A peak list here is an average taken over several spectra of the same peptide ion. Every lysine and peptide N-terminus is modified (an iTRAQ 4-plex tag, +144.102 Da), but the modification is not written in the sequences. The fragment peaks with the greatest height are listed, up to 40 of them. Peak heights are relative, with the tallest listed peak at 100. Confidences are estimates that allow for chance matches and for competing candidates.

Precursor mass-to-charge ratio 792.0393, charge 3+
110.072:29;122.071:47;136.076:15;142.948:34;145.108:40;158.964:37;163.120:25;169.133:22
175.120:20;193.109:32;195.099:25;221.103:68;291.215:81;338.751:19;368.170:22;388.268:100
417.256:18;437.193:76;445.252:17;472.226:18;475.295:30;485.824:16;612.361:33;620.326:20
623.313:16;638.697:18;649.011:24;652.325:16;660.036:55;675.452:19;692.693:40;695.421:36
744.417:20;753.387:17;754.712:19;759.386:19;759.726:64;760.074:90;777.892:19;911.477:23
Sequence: unassigned

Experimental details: The sample derives from Mus musculus. Fragmentation method: HCD.